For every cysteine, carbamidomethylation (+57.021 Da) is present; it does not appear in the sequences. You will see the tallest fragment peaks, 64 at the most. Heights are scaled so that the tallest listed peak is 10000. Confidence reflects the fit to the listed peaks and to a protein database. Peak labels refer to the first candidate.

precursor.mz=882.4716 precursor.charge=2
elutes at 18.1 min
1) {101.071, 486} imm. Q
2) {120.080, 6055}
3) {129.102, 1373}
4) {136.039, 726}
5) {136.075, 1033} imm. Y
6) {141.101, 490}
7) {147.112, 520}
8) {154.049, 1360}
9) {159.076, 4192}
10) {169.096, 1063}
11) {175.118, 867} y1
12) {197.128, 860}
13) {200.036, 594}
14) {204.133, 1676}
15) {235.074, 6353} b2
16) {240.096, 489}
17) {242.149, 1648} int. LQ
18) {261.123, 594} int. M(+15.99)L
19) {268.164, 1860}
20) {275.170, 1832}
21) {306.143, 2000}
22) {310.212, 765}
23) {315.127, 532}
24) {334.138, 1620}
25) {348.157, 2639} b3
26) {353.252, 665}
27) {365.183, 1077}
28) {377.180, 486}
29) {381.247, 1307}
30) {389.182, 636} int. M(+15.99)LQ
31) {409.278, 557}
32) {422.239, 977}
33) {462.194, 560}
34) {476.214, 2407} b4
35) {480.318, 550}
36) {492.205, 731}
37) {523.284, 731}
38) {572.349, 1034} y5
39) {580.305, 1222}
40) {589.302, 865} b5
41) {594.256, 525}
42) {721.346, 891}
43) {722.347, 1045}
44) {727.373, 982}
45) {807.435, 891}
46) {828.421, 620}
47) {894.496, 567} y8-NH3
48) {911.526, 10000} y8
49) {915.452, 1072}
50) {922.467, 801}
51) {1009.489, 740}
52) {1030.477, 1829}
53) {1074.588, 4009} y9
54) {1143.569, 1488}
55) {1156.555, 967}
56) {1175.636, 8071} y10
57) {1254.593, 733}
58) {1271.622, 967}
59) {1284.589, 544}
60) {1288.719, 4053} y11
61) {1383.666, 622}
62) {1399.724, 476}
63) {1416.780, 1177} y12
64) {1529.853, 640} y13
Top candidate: SM(+15.99)LQITYPLENGIIR
Confidence: very high, 99%
Molecular formula: C78H130N20O24S | Calculated monoisotopic mass: 1762.9288 Da | Share of listed intensity explained: 47% | Bonds covered: 8 of 14 | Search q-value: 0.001 | Protein match: Actin-related protein 2 (arpB, O96621) | Residues: 64-78 | Measured neutral mass: 1762.929 Da | Order not fixed by the main ion series: S1-M2, P8-E10, N11-I14

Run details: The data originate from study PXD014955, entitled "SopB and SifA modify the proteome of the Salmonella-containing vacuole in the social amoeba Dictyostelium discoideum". The study's record names Dictyostelium discoideum and Salmonella enterica subsp. enterica serovar Typhimurium str. 14028S. The sample: fraction: gel slice 6. Protein cleavage by trypsin. Spectra were acquired by HCD fragmentation; the instrument was Q Exactive.